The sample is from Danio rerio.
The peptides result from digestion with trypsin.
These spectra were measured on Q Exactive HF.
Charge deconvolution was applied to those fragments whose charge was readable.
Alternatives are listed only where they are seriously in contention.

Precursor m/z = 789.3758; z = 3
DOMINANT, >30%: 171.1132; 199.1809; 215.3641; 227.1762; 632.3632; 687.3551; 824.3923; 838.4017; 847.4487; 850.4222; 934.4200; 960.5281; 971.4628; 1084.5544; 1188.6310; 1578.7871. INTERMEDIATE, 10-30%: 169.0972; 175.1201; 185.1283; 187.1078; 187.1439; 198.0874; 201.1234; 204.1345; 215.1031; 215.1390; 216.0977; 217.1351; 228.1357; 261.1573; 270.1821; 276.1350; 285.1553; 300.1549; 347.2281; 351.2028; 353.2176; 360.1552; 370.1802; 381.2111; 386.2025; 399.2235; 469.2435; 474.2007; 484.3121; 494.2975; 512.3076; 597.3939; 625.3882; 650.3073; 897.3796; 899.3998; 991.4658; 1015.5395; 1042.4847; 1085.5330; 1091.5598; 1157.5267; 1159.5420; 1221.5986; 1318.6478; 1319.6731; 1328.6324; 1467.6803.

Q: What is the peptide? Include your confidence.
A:
- VANTLADDVDMHIFPFNDFGK, probability 99%

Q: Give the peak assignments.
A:
ion	m/z
b2	171.1132
y2-NH3	187.1078
y2	204.1345
b3	285.1553
LAD internal	300.1549
y3	351.2028
b4	386.2025
PFND internal	474.2007
y7	824.3923
y16^2	934.4200
y8	971.4628
y9	1084.5544
y10	1221.5986
y12	1467.6803